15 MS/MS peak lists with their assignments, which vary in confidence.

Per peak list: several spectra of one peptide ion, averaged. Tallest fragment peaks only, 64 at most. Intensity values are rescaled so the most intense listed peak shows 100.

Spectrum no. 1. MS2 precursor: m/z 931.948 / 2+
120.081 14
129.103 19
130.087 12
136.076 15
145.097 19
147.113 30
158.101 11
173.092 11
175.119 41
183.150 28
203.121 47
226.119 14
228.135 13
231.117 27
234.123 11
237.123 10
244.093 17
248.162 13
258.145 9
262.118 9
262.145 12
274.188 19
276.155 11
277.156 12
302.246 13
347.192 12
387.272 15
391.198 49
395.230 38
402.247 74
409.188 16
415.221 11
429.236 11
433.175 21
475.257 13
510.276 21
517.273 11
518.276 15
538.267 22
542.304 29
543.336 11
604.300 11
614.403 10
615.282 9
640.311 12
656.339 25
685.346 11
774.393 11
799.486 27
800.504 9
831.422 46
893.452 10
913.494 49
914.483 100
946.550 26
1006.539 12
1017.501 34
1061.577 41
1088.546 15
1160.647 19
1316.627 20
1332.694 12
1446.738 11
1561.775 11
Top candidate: TAQ[+0.9840]DNGDVDFGQNLIVR (0.85); or TAQDN[+0.9840]GDVDFGQNLIVR (0.10)
These differ only in where the modification sits.
Residues the ladder does not order: T1-A2, G6-D7, G11-Q12, N13-L14
Annotated peaks for the first candidate: 120.081: imm F; 145.097: a2+; 173.092: b2+; 175.119: y1+; 274.188: y2+; 387.272: y3+; 614.403: y5+; 799.486: y7+; 946.550: y8+; 1061.577: y9+; 1160.647: y10+; 1332.694: y12+; 1446.738: y13+; 1561.775: y14+

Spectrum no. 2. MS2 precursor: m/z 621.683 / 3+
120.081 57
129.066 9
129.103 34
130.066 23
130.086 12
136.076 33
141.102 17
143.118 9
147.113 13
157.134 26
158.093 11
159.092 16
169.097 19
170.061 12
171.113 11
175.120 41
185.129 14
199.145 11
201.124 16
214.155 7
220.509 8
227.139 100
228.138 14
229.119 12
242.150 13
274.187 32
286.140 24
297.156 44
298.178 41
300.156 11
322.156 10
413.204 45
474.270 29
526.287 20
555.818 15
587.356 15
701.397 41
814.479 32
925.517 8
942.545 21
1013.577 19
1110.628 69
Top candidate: [+27.9949]-VVADIAGVPAQINIAEVR (0.99)
Species: Escherichia coli
Residues the ladder does not order: V1-V2, A6-V8, A15-E16
Annotated peaks: 129.066: internal AG; 141.102: internal PA-CO; 143.118: internal VA-CO; 157.134: internal IA-CO; 158.093: y1-NH3+; 169.097: internal PA; 171.113: internal VA; 175.120: y1+; 185.129: internal IA; 199.145: a2+; 201.124: internal DI-CO; 214.155: internal QI-CO; 227.139: b2+; 228.138: internal IN; 229.119: internal DI; 242.150: internal QI; 274.187: y2+; 286.140: internal VAD; 297.156: internal PAQ; 298.178: b3+; 300.156: internal ADI; 413.204: b4+; 474.270: y4+; 526.287: b5+; 555.818: y10++; 587.356: y5+; 701.397: y6+; 814.479: y7+; 925.517: y8-NH3+; 942.545: y8+; 1013.577: y9+; 1110.628: y10+

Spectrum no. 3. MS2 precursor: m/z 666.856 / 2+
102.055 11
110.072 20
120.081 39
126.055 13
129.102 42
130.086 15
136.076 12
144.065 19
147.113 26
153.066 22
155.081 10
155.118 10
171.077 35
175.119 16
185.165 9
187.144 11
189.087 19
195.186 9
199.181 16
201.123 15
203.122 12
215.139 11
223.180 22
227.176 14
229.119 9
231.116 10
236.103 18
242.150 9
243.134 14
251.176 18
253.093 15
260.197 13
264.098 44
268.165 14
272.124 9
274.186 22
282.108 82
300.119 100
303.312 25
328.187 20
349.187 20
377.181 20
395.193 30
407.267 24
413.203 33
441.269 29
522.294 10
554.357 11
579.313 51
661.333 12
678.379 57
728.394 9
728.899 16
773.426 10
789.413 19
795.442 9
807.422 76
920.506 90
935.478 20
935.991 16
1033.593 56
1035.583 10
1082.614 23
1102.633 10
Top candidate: [+42.0106]-EQLLEVGDFLK (0.99)
Species: Escherichia coli
Residues the ladder does not order: E1-Q2
Annotated peaks: 102.055: imm E; 120.081: imm F; 129.102: y1-H2O+; 130.086: y1-NH3+; 144.065: a1+; 147.113: y1+; 199.181: internal LL-CO; 201.123: internal EV-CO; 215.139: internal LE-CO; 227.176: internal LL; 229.119: internal EV; 242.150: internal QL; 243.134: internal LE; 260.197: y2+; 272.124: a2+; 282.108: b2-H2O+; 300.119: b2+; 395.193: b3-H2O+; 407.267: y3+; 413.203: b3+; 522.294: y4+; 579.313: y5+; 678.379: y6+; 789.413: y7-H2O+; 807.422: y7+; 920.506: y8+; 1033.593: y9+

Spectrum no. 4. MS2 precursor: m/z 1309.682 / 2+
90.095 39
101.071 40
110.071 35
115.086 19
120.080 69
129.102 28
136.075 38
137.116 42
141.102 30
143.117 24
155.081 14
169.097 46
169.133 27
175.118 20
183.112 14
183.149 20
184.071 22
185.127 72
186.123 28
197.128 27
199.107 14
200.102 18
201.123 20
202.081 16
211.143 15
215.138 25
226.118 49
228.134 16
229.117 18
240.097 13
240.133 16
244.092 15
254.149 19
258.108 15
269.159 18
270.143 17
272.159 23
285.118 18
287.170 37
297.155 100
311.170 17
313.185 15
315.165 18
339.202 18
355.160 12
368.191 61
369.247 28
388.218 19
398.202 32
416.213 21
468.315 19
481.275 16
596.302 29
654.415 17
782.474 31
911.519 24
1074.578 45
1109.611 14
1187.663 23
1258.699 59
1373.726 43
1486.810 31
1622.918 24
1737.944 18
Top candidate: GSGLTPAQ[+0.9840]ALDK[+0.9840]LDALYEQ[+0.9840]SVVALR (0.40); or GSGLTPAQALDK[+0.9840]LDALYEQ[+0.9840]SVVALR[+0.9840] (0.15); or GSGLTPAQ[+0.9840]ALDK[+0.9840]LDALYEQSVVALR[+0.9840] (0.05)
These differ only in where the modification sits.
Annotated peaks for the first candidate: 136.075: imm Y; 175.118: y1+; 184.071: b3-H2O+; 202.081: b3+; 287.170: a4+; 297.155: b4-H2O+; 315.165: b4+; 388.218: a5+; 398.202: b5-H2O+; 416.213: b5+

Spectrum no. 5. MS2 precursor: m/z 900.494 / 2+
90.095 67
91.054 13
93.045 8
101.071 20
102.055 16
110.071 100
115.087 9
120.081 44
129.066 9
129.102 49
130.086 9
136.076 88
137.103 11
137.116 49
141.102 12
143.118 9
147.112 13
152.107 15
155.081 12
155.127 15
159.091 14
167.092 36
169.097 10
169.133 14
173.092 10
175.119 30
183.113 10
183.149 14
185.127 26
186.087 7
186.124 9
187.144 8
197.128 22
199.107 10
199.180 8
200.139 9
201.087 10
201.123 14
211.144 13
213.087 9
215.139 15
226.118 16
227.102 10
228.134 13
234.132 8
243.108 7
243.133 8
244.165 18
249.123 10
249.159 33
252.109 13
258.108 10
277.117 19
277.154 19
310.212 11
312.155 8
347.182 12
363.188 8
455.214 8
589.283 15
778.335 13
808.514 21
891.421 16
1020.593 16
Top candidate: YIFELNPDH[+57.0215]VLVKR (0.45); or YIFELNPDHVLVK[+57.0215]R (0.45)
These differ only in where the modification sits.
Species: Escherichia coli
Annotated peaks for the first candidate: 102.055: imm E; 110.071: imm H; 120.081: imm F; 136.076: imm Y; 175.119: y1+; 249.159: a2+; 277.154: b2+; 808.514: y6+; 1020.593: y8+

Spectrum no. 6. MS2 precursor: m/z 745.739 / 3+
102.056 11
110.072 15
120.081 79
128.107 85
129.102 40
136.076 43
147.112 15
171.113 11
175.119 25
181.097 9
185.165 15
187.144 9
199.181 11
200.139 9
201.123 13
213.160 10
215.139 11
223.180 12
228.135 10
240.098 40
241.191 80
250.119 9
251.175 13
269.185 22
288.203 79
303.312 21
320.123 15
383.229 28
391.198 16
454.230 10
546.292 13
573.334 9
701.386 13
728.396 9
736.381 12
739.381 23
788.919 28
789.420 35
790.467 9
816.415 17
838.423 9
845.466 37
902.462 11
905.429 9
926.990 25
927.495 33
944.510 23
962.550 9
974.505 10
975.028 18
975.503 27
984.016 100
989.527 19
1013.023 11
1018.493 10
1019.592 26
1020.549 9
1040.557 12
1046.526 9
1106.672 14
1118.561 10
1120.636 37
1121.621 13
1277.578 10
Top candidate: [+42.0106]-LINYLVEEFKKDQGIDLR (0.99)
Species: Escherichia coli
Residues the ladder does not order: E7-K10, G14-D16
Annotated peaks: 102.056: imm E; 120.081: imm F; 128.107: a1+; 136.076: imm Y; 171.113: internal GI; 175.119: y1+; 185.165: internal LV-CO; 200.139: internal IN-CO; 213.160: internal LV; 228.135: internal IN; 241.191: a2+; 251.175: b2-H2O+; 269.185: b2+; 288.203: y2+; 383.229: b3+; 391.198: internal INY; 546.292: b4+; 573.334: y5+; 701.386: y6+; 739.381: y12++; 788.919: y13++; 789.420: y13++ isotope; 816.415: y7+; 845.466: y14++; 926.990: y15++; 927.495: y8-NH3+; 944.510: y8+; 974.505: b16++; 975.503: y16-NH3++; 984.016: y16++; 1040.557: y17++

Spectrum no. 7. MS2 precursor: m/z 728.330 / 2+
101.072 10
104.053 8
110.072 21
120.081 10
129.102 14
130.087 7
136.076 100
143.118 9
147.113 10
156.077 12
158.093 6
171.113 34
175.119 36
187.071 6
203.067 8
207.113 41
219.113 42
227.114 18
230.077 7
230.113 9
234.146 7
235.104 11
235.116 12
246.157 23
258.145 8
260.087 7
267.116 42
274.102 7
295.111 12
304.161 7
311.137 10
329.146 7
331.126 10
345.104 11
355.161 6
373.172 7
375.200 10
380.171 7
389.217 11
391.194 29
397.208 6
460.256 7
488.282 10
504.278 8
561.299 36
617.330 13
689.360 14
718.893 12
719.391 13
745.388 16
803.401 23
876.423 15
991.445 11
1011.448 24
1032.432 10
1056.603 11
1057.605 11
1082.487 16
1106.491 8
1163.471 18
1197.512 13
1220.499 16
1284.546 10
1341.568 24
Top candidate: IGSDAYN[+45.9877]QGLSER (0.99)
Species: Escherichia coli
Residues the ladder does not order: I1-G2, A5-N7
Annotated peaks: 101.072: imm Q; 136.076: imm Y; 143.118: a2+; 158.093: y1-NH3+; 171.113: b2+; 175.119: y1+; 258.145: b3+; 260.087: internal GSD; 274.102: internal SDA; 304.161: y2+; 331.126: internal GSDA; 355.161: b4-H2O+; 373.172: b4+; 391.194: y3+; 504.278: y4+; 561.299: y5+; 689.360: y6+

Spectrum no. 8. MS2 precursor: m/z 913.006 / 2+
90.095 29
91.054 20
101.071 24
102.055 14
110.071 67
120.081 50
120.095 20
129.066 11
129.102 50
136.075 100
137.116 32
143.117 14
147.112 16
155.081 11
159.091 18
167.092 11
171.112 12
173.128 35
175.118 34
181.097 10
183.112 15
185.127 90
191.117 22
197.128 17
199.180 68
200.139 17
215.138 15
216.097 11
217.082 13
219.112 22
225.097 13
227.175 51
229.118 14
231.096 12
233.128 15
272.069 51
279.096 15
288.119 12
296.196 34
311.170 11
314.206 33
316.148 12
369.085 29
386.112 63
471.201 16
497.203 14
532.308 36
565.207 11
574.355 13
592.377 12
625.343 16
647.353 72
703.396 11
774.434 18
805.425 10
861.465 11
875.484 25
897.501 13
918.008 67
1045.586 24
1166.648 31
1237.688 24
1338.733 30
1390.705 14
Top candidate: ILSIDTEGLTAEQIR[+10.0083]R (0.60)
Annotated peaks: 101.071: imm Q; 102.055: imm E; 175.118: y1+; 199.180: a2+; 227.175: b2+; 296.196: b3-H2O+; 314.206: b3+; 625.343: b6-H2O+

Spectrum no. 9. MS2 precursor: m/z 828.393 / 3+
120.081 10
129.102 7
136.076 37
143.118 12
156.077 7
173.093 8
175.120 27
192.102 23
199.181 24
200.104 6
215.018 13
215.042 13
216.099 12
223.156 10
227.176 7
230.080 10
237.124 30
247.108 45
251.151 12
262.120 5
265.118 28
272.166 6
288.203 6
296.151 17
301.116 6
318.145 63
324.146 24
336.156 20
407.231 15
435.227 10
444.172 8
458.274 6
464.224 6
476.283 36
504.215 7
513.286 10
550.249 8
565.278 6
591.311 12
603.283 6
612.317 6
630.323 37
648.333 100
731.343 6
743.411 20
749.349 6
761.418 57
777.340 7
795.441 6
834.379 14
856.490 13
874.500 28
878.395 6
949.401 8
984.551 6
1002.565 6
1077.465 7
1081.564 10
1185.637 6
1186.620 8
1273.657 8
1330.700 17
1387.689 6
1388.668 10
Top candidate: YTAVDAGADSQNSSNGALLGDSTLR (0.99)
Residues the ladder does not order: Y1-T2, A6-A8, D9-N15, G16-A17, S22-T23
Annotated peaks: 136.076: imm Y; 173.093: internal TA; 175.120: y1+; 199.181: internal LL-CO; 200.104: internal AGA; 216.099: internal SQ; 227.176: internal LL; 237.124: a2+; 247.108: b2-H2O+; 265.118: b2+; 272.166: internal TAV; 288.203: y2+; 318.145: b3-H2O+; 336.156: b3+; 407.231: a4+; 435.227: b4+; 458.274: y4-H2O+; 476.283: y4+; 550.249: b5+; 591.311: y5+; 603.283: b6-H2O+; 630.323: y6-H2O+; 648.333: y6+; 731.343: b8-H2O+; 743.411: y7-H2O+; 749.349: b8+; 761.418: y7+; 856.490: y8-H2O+; 874.500: y8+; 984.551: y10-H2O+; 1002.565: y10+; 1387.689: y14-NH3+

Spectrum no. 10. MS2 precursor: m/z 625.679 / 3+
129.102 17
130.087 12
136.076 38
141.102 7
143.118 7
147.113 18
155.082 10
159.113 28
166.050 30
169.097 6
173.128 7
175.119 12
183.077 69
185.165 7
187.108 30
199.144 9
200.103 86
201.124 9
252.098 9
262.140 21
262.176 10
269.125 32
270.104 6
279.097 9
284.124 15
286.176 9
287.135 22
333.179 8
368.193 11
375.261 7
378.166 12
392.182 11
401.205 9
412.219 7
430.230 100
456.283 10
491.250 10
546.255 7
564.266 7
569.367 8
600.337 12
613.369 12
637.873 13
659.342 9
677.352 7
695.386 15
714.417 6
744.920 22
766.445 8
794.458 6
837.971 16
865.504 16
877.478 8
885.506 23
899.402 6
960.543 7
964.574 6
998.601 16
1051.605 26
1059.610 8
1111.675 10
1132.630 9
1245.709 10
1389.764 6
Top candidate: AQSVVDYLISK[+71.0371]GIPADK (0.90)
Species: Escherichia coli
Residues the ladder does not order: A1-Q2, V4-K11, G12-I13
Annotated peaks: 129.102: y1-H2O+; 130.087: y1-NH3+; 136.076: imm Y; 141.102: internal PA-CO; 147.113: y1+; 159.113: internal SV-CO; 169.097: internal PA; 173.128: internal IS-CO; 183.077: b2-NH3+; 187.108: internal SV; 199.144: internal VV; 200.103: b2+; 201.124: internal IS; 262.140: y2+; 269.125: b3-H2O+; 279.097: internal DY; 284.124: internal PAD; 286.176: internal SVV; 287.135: b3+; 333.179: y3+; 368.193: b4-H2O+; 378.166: internal VDY; 392.182: internal DYL; 401.205: internal SVVD; 412.219: y4-H2O+; 430.230: y4+; 491.250: internal VDYL; 600.337: y6+

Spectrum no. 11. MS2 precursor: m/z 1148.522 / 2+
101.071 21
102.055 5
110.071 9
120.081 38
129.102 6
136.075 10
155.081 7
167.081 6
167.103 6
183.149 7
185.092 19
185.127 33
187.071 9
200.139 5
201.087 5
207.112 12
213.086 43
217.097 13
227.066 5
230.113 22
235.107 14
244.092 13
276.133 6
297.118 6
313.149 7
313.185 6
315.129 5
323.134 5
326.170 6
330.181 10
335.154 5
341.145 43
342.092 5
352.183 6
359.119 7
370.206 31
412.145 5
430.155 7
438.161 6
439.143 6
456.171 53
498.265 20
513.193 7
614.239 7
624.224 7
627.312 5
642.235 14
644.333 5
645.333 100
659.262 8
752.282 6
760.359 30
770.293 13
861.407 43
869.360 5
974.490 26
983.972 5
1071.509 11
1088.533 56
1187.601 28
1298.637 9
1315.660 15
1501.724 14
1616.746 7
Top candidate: FSLPDQDGEQVNLTDFQ[+0.9840]GQR[+0.9840] (0.15); or FSLPDQDGEQVNLTDFQGQ[+0.9840]R[+0.9840] (0.10); or FSLPDQDGEQVN[+0.9840]LTDFQGQR[+0.9840] (0.10); or FSLPDQDGEQ[+0.9840]VNLTDFQGQR[+0.9840] (0.05)
These differ only in where the modification sits.
Annotated peaks for the first candidate: 101.071: imm Q; 102.055: imm E; 120.081: imm F; 207.112: a2+; 217.097: b2-H2O+; 235.107: b2+; 330.181: b3-H2O+; 645.333: y11-H2O++

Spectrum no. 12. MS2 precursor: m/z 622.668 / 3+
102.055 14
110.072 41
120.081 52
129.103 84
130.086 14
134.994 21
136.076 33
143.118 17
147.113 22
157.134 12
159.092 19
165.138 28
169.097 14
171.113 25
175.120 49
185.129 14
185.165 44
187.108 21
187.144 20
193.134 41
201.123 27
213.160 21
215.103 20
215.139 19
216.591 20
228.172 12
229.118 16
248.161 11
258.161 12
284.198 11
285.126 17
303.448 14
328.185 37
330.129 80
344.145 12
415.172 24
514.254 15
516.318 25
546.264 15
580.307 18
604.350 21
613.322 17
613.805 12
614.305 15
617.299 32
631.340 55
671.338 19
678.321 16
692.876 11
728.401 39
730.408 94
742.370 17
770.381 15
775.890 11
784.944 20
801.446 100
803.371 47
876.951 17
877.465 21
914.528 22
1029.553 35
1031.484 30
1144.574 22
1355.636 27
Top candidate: LGIVKPWNSTW[+3.9949]FANTK (0.95)
Species: Escherichia coli
Residues the ladder does not order: P6-T10, F12-N14
Annotated peaks: 120.081: imm F; 129.103: y1-H2O+; 130.086: y1-NH3+; 143.118: a2+; 147.113: y1+; 159.092: imm W; 171.113: b2+; 248.161: y2+; 284.198: b3+; 580.307: y5+; 678.321: y11++; 742.370: y12++; 770.381: y6+; 876.951: y15++; 877.465: y15++ isotope; 1355.636: y11+

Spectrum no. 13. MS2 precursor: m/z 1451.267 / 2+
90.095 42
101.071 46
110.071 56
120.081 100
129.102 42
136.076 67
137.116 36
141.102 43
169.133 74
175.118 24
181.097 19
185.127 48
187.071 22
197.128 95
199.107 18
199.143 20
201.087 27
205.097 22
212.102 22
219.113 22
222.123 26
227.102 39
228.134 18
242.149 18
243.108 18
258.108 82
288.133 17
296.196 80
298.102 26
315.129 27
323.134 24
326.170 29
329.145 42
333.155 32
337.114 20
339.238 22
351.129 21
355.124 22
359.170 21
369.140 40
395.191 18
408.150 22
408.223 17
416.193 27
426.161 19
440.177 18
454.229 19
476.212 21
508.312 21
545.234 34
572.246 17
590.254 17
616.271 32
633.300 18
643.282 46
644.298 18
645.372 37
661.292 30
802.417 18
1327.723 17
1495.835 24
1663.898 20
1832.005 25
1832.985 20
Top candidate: FGQGEAAPVVAPAPAPAPEVQT[+43.0058]KHFTLK (0.60)
Annotated peaks: 101.071: imm Q; 110.071: imm H; 120.081: imm F; 129.102: y1-H2O+; 205.097: b2+; 333.155: b3+; 508.312: y4+; 572.246: b6-H2O+; 590.254: b6+; 633.300: a7+; 643.282: b7-H2O+; 645.372: y5+; 661.292: b7+

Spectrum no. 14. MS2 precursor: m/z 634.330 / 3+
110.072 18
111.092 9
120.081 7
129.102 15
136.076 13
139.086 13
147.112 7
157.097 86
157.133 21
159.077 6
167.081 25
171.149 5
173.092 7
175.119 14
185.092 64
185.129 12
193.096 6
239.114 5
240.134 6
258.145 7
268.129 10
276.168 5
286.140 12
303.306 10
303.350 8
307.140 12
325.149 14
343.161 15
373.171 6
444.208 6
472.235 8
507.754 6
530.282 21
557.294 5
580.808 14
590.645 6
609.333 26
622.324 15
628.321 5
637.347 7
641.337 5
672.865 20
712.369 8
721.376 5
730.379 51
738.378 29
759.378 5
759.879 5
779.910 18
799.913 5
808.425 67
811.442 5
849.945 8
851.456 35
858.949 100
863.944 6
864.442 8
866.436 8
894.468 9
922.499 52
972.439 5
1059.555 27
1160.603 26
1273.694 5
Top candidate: [+42.0106]-AATGVDALTHAIEGYITR (0.99)
Species: Escherichia coli
Residues the ladder does not order: G14-I16
Annotated peaks: 110.072: imm H; 136.076: imm Y; 157.097: a2+; 157.133: internal AL-CO; 159.077: internal TG; 167.081: b2-H2O+; 173.092: internal AT; 175.119: y1+; 185.092: b2+; 185.129: internal AL; 239.114: internal TH; 258.145: a3+; 268.129: b3-H2O+; 276.168: y2+; 286.140: b3+; 325.149: b4-H2O+; 343.161: b4+; 373.171: internal TGVD; 530.282: y9++; 580.808: y10++; 609.333: y5+; 628.321: precursor-H2O+++; 637.347: y11++; 672.865: y12++; 730.379: y13++; 738.378: y6+; 779.910: y14++; 799.913: y15-NH3++; 808.425: y15++; 849.945: y16-H2O++; 851.456: y7+; 858.949: y16++; 863.944: b17++; 864.442: b17++ isotope; 894.468: y17++; 922.499: y8+; 1059.555: y9+; 1160.603: y10+; 1273.694: y11+

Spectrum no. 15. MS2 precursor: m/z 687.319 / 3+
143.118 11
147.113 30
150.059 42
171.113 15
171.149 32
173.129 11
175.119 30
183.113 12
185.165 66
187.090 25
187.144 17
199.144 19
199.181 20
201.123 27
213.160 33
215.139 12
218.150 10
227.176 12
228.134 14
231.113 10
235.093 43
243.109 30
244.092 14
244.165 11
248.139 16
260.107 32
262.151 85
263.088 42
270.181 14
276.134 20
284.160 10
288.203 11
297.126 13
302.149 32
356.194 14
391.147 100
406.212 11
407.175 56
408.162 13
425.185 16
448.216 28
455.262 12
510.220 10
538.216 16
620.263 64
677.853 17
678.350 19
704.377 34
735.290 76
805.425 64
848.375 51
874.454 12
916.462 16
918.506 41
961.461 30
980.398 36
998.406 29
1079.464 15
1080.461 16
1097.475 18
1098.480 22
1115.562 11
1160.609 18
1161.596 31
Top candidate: VLEHCIDCSVLLDGDADSR (0.90)
Species: Escherichia coli
Residues the ladder does not order: V1-L2, E3-V10, G14-D15, A16-D17
Annotated peaks: 175.119: y1+; 185.165: a2+; 213.160: b2+; 244.092: internal GDA; 262.151: y2+; 448.216: y4+; 620.263: y6+; 735.290: y7+; 848.375: y8+; 961.461: y9+

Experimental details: The sample under study is from Escherichia coli. Ion dissociation was performed by HCD.